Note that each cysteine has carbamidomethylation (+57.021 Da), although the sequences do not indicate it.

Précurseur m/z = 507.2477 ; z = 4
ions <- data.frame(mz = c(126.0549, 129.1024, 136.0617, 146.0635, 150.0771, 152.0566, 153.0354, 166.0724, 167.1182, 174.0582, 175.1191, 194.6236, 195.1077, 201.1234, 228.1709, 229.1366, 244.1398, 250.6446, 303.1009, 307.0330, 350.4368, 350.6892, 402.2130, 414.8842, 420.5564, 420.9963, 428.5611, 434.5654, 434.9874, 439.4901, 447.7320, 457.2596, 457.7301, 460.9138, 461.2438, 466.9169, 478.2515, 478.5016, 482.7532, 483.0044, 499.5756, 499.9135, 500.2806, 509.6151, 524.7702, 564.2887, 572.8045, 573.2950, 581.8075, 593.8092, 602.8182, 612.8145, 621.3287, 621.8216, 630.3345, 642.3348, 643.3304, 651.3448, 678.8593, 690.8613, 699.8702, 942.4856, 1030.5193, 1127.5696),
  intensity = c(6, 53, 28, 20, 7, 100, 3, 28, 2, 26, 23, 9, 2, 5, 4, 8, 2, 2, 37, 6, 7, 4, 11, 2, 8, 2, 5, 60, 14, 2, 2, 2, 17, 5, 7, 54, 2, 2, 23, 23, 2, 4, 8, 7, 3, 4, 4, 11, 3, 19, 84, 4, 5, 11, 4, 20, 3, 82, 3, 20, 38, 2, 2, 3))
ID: [+42.0106]-MEVKPPPGRPQPDS[+79.9663]GRR (confidence 0.99)
PTMs: acetylation on the N-terminus and phosphorylation on S14
Molecular formula: C82H137N28O28PS
Precursor mass error: +0.1 ppm
From protein: Heterogeneous nuclear ribonucleoprotein A3 (HNRNPA3, P51991)
Observed mass: 2024.962 Da
Annotation: 175.1191 y1, 194.6236 y3²⁺, 499.5756 y13³⁺, 174.0582 b1, 303.1009 b2, 630.3345 b11²⁺, 420.5564 b11³⁺, 678.8593 b12²⁺, 457.2596 y4-H3PO4, 229.1366 y4-H3PO4²⁺, 447.7320 y8-H3PO4²⁺, 602.8182 y11-H3PO4²⁺, 651.3448 y12-H3PO4²⁺, 699.8702 y13-H3PO4²⁺, 402.2130 b7-H2O²⁺, 621.3287 b11-H2O²⁺, 621.8216 b11-NH3²⁺, 146.0635 a1, 482.7532 p-H3PO4⁴⁺, 228.1709 int. VK, 483.0044 p-H3PO4⁴⁺ isotope

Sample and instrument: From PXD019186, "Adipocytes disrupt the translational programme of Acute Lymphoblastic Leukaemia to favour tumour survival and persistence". Biological source: Homo sapiens. Recorded for this sample: strain: Nalm-6; material: leukaemia cells isolated from co-culture; health: acute lymphoblastic leukaemia; medium: RPMI 1640 with 10% FBS; extract: phosphopeptides (TiO2 enrichment). The proteins underwent trypsin digestion. Measured on Q Exactive.